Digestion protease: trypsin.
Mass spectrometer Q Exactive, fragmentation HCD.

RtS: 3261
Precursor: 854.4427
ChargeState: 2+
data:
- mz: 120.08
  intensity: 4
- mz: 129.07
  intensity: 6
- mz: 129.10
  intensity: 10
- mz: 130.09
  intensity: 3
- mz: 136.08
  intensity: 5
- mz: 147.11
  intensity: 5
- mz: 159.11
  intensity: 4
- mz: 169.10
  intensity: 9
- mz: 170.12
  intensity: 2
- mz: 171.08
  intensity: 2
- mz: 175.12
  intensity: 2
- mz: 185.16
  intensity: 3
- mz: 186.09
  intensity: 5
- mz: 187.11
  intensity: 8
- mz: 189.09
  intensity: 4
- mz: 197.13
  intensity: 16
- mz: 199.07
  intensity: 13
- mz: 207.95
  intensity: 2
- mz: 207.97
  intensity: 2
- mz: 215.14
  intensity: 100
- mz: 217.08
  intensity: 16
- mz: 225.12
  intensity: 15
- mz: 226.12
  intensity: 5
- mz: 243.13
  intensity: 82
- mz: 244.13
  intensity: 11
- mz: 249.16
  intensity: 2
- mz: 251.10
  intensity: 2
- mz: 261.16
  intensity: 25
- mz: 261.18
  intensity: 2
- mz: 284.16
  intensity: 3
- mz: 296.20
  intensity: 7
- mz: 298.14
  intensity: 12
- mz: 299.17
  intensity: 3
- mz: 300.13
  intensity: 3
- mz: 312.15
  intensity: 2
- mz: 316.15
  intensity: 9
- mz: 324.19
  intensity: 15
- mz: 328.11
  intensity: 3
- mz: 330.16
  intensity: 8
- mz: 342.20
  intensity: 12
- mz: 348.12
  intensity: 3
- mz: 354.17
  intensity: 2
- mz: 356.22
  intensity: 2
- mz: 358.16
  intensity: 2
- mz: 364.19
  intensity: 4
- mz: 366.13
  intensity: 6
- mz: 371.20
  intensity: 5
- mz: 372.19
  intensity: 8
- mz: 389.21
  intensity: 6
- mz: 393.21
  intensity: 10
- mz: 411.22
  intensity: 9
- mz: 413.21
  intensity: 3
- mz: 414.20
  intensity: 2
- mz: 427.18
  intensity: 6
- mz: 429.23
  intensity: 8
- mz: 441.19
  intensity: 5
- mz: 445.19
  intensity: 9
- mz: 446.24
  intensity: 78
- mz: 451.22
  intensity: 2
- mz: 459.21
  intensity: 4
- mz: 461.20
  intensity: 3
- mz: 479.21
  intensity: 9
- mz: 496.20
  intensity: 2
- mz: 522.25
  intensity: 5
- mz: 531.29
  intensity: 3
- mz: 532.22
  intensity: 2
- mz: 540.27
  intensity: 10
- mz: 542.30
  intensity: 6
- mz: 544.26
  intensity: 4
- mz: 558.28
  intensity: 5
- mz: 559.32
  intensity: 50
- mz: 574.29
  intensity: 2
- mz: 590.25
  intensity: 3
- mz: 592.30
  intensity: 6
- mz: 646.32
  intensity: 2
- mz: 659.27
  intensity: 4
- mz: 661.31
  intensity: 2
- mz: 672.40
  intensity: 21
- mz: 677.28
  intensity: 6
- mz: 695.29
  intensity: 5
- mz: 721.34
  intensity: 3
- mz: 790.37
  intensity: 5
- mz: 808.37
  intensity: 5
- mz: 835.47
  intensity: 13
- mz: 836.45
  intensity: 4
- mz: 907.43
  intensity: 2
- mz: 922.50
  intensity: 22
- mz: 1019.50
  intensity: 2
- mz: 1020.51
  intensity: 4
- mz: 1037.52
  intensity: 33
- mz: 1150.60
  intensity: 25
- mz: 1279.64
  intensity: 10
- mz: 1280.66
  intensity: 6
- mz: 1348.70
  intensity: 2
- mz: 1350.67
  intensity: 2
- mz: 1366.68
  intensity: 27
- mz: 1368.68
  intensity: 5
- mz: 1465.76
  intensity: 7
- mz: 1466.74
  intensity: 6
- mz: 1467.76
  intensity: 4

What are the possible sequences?
EIVSELDSYIIGQNK - 0.99

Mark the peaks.
  147.11 y1
  261.16 y2
  389.21 y3
  446.24 y4
  559.32 y5
  672.40 y6
  835.47 y7
  922.50 y8
  1037.52 y9
  1150.60 y10
  1279.64 y11
  1366.68 y12
  1465.76 y13
  243.13 b2
  342.20 b3
  558.28 b5
  129.10 y1-18
  130.09 y1-17
  371.20 y3-18
  372.19 y3-17
  1019.50 y9-18
  225.12 b2-18
  324.19 b3-18
  411.22 b4-18
  540.27 b5-18
  215.14 a2
  159.11 int(VS-28)
  169.10 int(VS-18)
  186.09 int(GQ)
  187.11 int(VS)
  189.09 int(SE-28)
  199.07 int(SE-18)
  217.08 int(SE)
  251.10 int(SY)
  298.14 int(VSE-18)
  299.17 int(IGQ)
  300.13 int(GQN)
  312.15 int(SEL-18)
  316.15 int(VSE)
  330.16 int(SEL)
  348.12 int(DSY-18)
  358.16 int(ELD)
  364.19 int(SYI)
  366.13 int(DSY)
  445.19 int(SELD)
  479.21 int(LDSY)
  136.08 Y immonium

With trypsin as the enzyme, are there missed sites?
No, none.

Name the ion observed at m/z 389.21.
You are looking at y3 at m/z 389.21, which corresponds to the last 3 residues (QNK), charge 1+.

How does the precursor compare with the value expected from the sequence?
theoretical_mz=854.4436; error=-1.1 ppm.